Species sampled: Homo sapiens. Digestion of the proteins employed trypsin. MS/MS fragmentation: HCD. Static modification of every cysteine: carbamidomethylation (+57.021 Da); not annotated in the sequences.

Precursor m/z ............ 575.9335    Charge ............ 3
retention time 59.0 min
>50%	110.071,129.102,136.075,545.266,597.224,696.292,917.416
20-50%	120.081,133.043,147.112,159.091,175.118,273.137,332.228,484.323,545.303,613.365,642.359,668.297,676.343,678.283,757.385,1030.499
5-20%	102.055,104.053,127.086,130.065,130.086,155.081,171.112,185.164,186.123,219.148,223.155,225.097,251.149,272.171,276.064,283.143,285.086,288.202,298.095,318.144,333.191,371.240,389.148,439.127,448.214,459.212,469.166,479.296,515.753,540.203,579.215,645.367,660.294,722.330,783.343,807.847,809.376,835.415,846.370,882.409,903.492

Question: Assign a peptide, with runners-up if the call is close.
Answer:
  HSEDAGVICDYFGKK | 0.99

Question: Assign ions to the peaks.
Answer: 147.112 [y(1)], 332.228 [y(3)], 479.296 [y(4)], 642.359 [y(5)], 757.385 [y(6)], 917.416 [y(7)], 459.212 [y(7)++], 1030.499 [y(8)], 515.753 [y(8)++], 225.097 [b(2)], 469.166 [b(4)], 540.203 [b(5)], 597.224 [b(6)], 696.292 [b(7)], 809.376 [b(8)], 129.102 [y(1)-H2O], 130.086 [y(1)-NH3], 579.215 [b(6)-H2O], 678.283 [b(7)-H2O], 668.297 [a(7)], 186.123 [int GK], 276.064 [int CD], 333.191 [int FGK], 389.148 [int ICD], 439.127 [int CDY], 102.055 [imm. E], 110.071 [imm. H], 120.081 [imm. F], 133.043 [imm. C(cam)], 136.075 [imm. Y]

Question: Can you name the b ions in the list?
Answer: b2, b4, b5, b6, b7 and b8.

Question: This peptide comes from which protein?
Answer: Neurotrypsin (PRSS12, P56730), residues 591 to 605.

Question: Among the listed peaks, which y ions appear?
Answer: y1, y3, y4, y5, y6, y7 and y8.

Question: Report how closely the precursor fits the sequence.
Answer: theoretical_mz=575.9349; error=-2.4 ppm.